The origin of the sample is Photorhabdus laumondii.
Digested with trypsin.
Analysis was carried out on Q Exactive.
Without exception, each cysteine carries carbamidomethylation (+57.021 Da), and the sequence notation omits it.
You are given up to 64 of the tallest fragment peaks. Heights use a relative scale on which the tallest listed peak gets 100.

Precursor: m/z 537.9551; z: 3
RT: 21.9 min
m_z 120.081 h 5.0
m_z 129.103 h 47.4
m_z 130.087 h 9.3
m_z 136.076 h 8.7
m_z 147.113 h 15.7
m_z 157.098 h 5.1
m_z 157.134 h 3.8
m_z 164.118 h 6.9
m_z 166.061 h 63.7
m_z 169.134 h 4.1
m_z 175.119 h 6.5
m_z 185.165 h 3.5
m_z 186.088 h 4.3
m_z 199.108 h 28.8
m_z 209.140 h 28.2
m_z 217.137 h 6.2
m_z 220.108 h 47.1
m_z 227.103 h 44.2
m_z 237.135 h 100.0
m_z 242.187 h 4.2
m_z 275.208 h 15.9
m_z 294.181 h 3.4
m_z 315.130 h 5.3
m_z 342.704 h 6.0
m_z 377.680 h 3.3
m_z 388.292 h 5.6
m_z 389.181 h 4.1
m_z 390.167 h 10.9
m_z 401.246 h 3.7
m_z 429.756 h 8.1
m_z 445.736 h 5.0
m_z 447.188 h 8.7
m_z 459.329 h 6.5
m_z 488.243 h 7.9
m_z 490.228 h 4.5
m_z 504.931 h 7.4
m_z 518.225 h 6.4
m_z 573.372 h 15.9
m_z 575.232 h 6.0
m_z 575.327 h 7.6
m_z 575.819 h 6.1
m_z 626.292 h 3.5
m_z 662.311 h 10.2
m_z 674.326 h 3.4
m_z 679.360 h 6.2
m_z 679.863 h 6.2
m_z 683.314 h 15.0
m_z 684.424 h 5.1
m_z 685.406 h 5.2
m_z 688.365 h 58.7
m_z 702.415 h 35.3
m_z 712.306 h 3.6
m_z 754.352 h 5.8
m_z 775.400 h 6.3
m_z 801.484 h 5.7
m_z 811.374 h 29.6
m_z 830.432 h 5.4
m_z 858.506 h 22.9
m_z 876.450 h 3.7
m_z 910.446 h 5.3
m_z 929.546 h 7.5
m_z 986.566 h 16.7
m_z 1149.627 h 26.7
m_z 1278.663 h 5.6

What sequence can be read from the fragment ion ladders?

A neutral mass of 1610.843 Da follows from the precursor at m/z 537.9551 with charge 3+.

y ladder (C-terminus first), start = water + proton (19.018):
y1 147.113: +128.095 = K
y2 275.208: +128.095 = K
y3 388.292: +113.084 = L/I
y4 459.329: +71.037 = A
y5 573.372: +114.043 = N
y6 702.415: +129.043 = E
y7 801.484: +99.069 = V
y8 858.506: +57.022 = G
y9 929.546: +71.040 = A
y10 986.566: +57.020 = G
y11 1149.627: +163.061 = Y
y12 1278.663: +129.036 = E
From the final y ion to the full peptide (MH+): 333.19 = an open gap

Start at 1.007 (a proton) and follow the b series from the N-terminus:
b2 237.135: +236.128 = a gap, perhaps H + V
b? 626.292: +389.157 = an open gap
b? 683.314: +57.022 = G
b? 754.352: +71.038 = A
b? 811.374: +57.022 = G
b? 910.446: +99.072 = V

Across the two ladders, b 237.135 to the complement of y 1278.663: 97.06 = P

What the steps support is [236.128 Da]PEYGAGVENALKK; they leave the rest open. Mass does not tell L from I, so L stands for either.

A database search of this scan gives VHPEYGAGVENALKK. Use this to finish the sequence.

The gap of 236.128 is VH, calculated 236.127.
Its calculated mass is 1610.842 Da, and the precursor gives 1610.843.

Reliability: 99%
Ion assignments:
y1 +K 147.113
y2 +K 275.208
y3 +L 388.292
y4 +A 459.329
y5 +N 573.372
y6 +E 702.415
y7 +V 801.484
y7²⁺ 401.246
y8 +G 858.506
y8²⁺ 429.756
y9 +A 929.546
y10 +G 986.566
y11 +Y 1149.627
y12 +E 1278.663
y13²⁺ +P 688.365
y14³⁺ +H 504.931
b2 +VH 237.135
b5 +PEY 626.292
b6 +G 683.314
b7 +A 754.352
b7²⁺ 377.680
b8 +G 811.374
b9 +V 910.446
y1-H2O 129.103
y1-NH3 130.087
y6-H2O²⁺ 342.704
y13-H2O²⁺ 679.360
a2 209.140
int(GV) 157.098
int(NA) 186.088
int(PE-CO) 199.108
int(PE) 227.103
int(LK) 242.187
int(ENA) 315.130
int(PEY) 390.167
int(PEYG) 447.188
int(PEYGA) 518.225
immonium Y 136.076
y13-H2O²⁺ isotope 679.863